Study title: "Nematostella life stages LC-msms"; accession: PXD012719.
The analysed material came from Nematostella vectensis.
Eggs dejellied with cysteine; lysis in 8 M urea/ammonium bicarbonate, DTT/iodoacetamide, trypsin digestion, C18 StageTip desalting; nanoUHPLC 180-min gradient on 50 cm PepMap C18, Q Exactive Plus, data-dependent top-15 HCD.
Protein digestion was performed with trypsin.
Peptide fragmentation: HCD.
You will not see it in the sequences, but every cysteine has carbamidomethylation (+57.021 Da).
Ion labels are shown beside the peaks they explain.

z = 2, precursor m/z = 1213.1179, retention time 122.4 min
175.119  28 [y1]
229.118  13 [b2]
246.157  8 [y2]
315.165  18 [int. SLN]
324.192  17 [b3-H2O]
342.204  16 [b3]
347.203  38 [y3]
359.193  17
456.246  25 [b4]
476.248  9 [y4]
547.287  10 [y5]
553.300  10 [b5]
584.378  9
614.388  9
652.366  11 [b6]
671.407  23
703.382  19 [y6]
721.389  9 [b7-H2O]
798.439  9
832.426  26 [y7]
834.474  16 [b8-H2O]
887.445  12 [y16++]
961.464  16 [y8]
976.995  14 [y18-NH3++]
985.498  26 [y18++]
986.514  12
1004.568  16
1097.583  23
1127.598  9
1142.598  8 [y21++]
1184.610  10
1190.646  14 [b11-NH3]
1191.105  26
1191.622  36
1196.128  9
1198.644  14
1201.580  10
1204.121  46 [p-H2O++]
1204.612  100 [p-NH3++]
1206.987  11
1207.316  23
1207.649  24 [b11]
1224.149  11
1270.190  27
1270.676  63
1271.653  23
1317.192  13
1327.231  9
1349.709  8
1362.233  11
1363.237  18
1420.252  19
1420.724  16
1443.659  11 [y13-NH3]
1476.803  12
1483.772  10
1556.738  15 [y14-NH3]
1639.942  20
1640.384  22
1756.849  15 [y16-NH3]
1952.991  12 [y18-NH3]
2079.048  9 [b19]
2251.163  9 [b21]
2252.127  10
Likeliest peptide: [Acetyl]-VSLNPVSILNQGAEEERAETAR
Match confidence: 99%
Competing matches: nothing close
Modifications: acetylation on the N-terminus
Monoisotopic mass: 2424.2245 Da
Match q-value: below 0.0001
Organism: Nematostella vectensis
Neutral mass: 2424.221 Da
Order taken from the database: S7-Q11, G12-E14